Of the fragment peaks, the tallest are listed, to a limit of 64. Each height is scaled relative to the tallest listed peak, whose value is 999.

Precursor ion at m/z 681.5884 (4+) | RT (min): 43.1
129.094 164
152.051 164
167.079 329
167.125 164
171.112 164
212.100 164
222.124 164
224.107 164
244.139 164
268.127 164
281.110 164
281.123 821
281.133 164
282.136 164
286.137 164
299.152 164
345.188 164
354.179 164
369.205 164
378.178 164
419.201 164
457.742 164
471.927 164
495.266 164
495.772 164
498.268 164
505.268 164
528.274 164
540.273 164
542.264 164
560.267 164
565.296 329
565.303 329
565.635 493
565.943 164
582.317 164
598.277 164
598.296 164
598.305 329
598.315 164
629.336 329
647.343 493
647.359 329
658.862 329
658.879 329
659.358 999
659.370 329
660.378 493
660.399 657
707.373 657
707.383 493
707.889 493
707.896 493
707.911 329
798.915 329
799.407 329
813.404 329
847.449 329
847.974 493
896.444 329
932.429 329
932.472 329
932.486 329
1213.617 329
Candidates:
#1 KTAASSTPSTPGGS(+79.97)PPGTASSRPPPPPR (confidence 90%)
PTMs: phosphorylation on S14
Theoretical neutral mass: 2722.3076 Da
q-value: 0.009
Source protein: Uncharacterized protein (CHLRE_12g540700v5, A0A2K3D6Y3)
Annotated peaks:
129.094 164 ?
152.051 164 ?
167.079 329 ?
167.125 164 ?
171.112 164 ?
212.100 164 ?
222.124 164 ?
224.107 164 ?
244.139 164 ?
268.127 164 ?
281.110 164 ?
281.123 821 ?
281.133 164 ?
282.136 164 ?
286.137 164 ?
299.152 164 ?
345.188 164 ?
354.179 164 ?
369.205 164 ?
378.178 164 ?
419.201 164 ?
457.742 164 ?
471.927 164 y14³⁺
495.266 164 ?
495.772 164 y9²⁺
498.268 164 ?
505.268 164 ?
528.274 164 b6-H2O
540.273 164 ?
542.264 164 ?
560.267 164 ?
565.296 329 ?
565.303 329 ?
565.635 493 ?
565.943 164 ?
582.317 164 ?
598.277 164 ?
598.296 164 ?
598.305 329 ?
598.315 164 ?
629.336 329 b7-H2O
647.343 493 b7
647.359 329 ?
658.862 329 y13²⁺
658.879 329 ?
659.358 999 ?
659.370 329 ?
660.378 493 y6
660.399 657 ?
707.373 657 ?
707.383 493 y14²⁺
707.889 493 y14²⁺ 13C
707.896 493 ?
707.911 329 ?
798.915 329 y17-H3PO4²⁺
799.407 329 ?
813.404 329 b9-H2O
847.449 329 y18-H3PO4²⁺
847.974 493 ?
896.444 329 y18²⁺
932.429 329 ?
932.472 329 b10
932.486 329 ?
1213.617 329 ?

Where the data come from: Source organism: Chlamydomonas reinhardtii. Cleaved with trypsin. For these measurements the instrument was TripleTOF 5600.